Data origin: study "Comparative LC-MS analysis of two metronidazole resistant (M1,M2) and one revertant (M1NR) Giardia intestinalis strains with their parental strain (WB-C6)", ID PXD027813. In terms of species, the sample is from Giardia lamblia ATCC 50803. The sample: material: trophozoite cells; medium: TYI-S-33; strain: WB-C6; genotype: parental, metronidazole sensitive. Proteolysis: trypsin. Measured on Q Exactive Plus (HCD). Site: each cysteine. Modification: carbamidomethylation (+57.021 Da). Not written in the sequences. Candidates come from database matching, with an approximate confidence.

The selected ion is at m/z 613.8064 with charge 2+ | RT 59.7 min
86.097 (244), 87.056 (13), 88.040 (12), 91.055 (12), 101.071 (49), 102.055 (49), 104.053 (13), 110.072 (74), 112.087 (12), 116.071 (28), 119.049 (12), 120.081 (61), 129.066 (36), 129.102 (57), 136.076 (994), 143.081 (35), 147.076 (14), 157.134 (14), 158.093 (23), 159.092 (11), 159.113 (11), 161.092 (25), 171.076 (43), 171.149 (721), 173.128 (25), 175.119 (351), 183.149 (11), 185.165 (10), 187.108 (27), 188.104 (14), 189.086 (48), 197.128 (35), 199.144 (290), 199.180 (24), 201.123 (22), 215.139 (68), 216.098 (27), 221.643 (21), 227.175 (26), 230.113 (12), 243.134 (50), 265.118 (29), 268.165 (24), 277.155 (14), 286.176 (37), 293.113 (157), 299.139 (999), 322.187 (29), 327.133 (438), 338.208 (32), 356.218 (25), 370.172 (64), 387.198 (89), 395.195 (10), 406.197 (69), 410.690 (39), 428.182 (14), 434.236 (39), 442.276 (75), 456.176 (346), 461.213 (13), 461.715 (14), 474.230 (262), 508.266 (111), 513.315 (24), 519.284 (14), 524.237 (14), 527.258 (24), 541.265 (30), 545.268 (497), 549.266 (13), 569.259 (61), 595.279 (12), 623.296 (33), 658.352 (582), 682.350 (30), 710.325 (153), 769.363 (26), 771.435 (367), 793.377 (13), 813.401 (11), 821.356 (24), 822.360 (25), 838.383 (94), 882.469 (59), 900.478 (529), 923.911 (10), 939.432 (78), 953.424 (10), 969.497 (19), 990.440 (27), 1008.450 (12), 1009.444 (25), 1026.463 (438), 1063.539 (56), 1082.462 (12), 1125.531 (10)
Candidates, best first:
#1 YYEILASPDR, secure, 99%
Modified residues: none; Precursor error: +0.3 ppm; Matched intensity: 67%; Bonds covered: 8 of 9; Taxon: Giardia intestinalis; Observed mass: 1225.598 Da
Peak assignments: 86.097: imm(L/I), 88.040: imm(D), 102.055: imm(E), 112.087: imm(R-NH3), 136.076: imm(Y), 158.093: y1-NH3, 175.119: y1, 199.180: int(IL-CO), 215.139: int(EI-CO), 227.175: int(IL), 243.134: int(EI), 265.118: int(YE-CO), 293.113: int(YE), 299.139: a2, 327.133: b2, 338.208: int(EIL-H2O), 356.218: int(EIL), 370.172: y3-NH3, 387.198: y3, 406.197: int(YEI), 428.182: a3, 456.176: b3, 474.230: y4, 519.284: int(YEIL), 527.258: y5-H2O, 541.265: a4, 545.268: y5, 569.259: b4, 658.352: y6, 682.350: b5, 771.435: y7, 882.469: y8-H2O, 900.478: y8, 1063.539: y9